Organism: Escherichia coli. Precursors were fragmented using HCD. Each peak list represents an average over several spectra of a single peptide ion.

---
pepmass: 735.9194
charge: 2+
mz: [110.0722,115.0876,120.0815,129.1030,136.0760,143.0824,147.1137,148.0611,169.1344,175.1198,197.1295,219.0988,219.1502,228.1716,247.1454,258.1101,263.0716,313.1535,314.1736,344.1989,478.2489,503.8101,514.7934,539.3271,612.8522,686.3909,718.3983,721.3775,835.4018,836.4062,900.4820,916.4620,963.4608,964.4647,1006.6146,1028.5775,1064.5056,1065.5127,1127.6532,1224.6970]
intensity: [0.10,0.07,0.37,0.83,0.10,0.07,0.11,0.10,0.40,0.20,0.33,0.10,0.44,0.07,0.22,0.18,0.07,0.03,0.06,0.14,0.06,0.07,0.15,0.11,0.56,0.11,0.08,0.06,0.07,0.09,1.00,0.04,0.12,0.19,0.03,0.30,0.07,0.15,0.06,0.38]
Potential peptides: {"VFPVKPLRESVAE": 0.99}
Modified residues: none; Chemical formula: C68H111N17O19; Calculated mass: 1469.8242 Da; Bond coverage: 7 of 12; Protein match: UPF0053 inner membrane protein YfjD (yfjD, P37908); Position in protein: 416-428; Protein's organism: Escherichia coli; Order not shown by the fragments: P6-V11
What each peak is:
- immonium F, 120.0815
- y1, 148.0611
- int. PV-CO, 169.1344
- int. PV, 197.1295
- y2, 219.0988
- a2, 219.1502
- int. VK, 228.1716
- b2, 247.1454
- b3, 344.1989
- y9++, 514.7934
- y11++, 612.8522
- y12++, 686.3909
- y8, 900.4820
- y9, 1028.5775
- y10, 1127.6532
- y11, 1224.6970